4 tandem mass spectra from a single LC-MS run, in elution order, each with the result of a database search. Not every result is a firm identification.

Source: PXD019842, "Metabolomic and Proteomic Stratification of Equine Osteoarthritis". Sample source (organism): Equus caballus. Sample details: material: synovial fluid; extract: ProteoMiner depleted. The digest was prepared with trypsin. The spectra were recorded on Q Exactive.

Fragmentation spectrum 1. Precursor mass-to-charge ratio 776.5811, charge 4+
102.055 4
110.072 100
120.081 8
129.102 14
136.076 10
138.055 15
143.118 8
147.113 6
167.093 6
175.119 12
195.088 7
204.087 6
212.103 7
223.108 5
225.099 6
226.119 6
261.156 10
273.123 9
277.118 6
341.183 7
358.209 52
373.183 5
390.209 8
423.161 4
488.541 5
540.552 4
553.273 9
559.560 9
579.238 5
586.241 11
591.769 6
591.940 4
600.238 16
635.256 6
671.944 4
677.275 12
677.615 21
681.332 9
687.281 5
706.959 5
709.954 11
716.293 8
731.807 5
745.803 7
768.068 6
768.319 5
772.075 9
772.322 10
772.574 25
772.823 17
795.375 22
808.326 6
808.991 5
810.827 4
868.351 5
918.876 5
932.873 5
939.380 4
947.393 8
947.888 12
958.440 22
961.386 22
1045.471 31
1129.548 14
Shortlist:
1) C[+57.0215]DN[-17.0265]C[+57.0215]RRPGAEPGHEGSTGHSYNQYSQR | favoured, 70%
What each peak is:
immonium E	102.055
immonium H	110.072
immonium Y	136.076
GH-28 internal	167.093
y1	175.119
GH internal	195.088
HS internal	225.099
PGA internal	226.119
y3-17	373.183
y3	390.209
b6^2	423.161
b14^3	540.552
y4	553.273
b15^3	559.560
y9^2	591.769
b10^2	600.238
b12^2	677.275
y5	681.332
b13^2	745.803
parent-18^4	772.075
parent-17^4	772.322
parent-17^4 13C	772.574
parent-17^4 13C2	772.823
y6	795.375
b22^3	808.326
b17^2	932.873
y7	958.440
b18^2	961.386
y8	1045.471

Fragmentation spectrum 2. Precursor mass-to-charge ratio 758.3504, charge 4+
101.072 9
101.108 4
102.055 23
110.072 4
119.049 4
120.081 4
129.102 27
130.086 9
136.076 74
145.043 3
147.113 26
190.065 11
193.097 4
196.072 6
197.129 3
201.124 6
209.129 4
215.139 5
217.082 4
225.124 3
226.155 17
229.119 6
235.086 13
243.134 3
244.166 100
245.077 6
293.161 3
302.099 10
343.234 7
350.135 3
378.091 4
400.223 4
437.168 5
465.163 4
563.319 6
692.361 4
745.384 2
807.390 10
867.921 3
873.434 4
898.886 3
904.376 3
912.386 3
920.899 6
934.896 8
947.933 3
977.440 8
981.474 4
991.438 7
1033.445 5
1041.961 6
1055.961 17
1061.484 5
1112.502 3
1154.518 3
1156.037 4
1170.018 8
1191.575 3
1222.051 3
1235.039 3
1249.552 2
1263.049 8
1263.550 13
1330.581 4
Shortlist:
1) [+57.0215]-C[+57.0215]C[+57.0215]TDSLAERRPC[+57.0215]FSALELDEGYVPK | outside chance, 35%
What each peak is:
immonium K	101.108
immonium E	102.055
immonium F	120.081
y1-18	129.102
y1-17	130.086
immonium Y	136.076
y1	147.113
a1	190.065
VP internal	197.129
SL internal	201.124
LE-28 internal	215.139
TD internal	217.082
LE-18 internal	225.124
y2-18	226.155
LD internal	229.119
LE internal	243.134
y2	244.166
DE internal	245.077
DEG internal	302.099
y3	343.234
EGY internal	350.135
b2	378.091
DEGY internal	465.163
y5	563.319
y6	692.361
y7	807.390
b15^2	934.896
b16^2	991.438
b17^2	1055.961
b18^2	1112.502
b19^2	1170.018
b21^2	1263.049
b21^2 13C	1263.550

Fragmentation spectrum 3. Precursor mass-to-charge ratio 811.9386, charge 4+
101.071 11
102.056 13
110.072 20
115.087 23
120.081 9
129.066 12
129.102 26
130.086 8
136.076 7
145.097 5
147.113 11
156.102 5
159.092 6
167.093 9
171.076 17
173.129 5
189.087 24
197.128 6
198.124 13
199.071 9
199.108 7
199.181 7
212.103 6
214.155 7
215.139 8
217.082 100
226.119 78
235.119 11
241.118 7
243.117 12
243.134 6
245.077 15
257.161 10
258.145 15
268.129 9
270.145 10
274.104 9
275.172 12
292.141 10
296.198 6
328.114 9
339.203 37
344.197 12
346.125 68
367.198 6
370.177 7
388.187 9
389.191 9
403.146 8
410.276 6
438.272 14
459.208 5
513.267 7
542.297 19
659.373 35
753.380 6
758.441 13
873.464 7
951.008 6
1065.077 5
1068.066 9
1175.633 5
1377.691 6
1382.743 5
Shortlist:
1) TDELPQLVTLPHPNLH[+57.0215]GPEILDVPSTVQK | outside chance, 30%
2) TDELPQLVTLPHPNLHGPE[+57.0215]ILDVPSTVQK | outside chance, 5%
Positional isomers that this scan does not fully resolve.
What each peak is (top candidate):
immonium Q	101.071
immonium E	102.056
immonium H	110.072
y1-18	129.102
y1-17	130.086
y1	147.113
a2	189.087
b2-18	199.071
b2	217.082
y2-18	257.161
y2-17	258.145
y2	275.172
b3-18	328.114
LPQ internal	339.203
b3	346.125
PQLV internal	438.272
b4	459.208
PSTVQ internal	513.267
y6	659.373
PHPNLH[+57.0215] internal	753.380
y7	758.441
y8	873.464
y17^2	951.008
y19^2	1068.066
y13	1382.743

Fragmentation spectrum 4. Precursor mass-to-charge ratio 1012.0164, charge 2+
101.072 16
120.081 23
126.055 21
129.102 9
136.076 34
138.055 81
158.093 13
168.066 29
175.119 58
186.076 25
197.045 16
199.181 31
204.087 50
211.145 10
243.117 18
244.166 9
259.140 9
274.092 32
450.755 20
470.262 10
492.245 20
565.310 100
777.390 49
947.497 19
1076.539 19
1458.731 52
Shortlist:
1) LIQDVWGIEGPIDAAFTR, carrying a sodium ion in place of a proton (+21.982 Da) at an undetermined site | uncertain, 40%
What each peak is:
immonium Q	101.072
immonium F	120.081
y1-17	158.093
y1	175.119
a2	199.181
PI internal	211.145
y2-17	259.140
b4	492.245
y5	565.310
b6	777.390
b8	947.497
b9	1076.539
b13	1458.731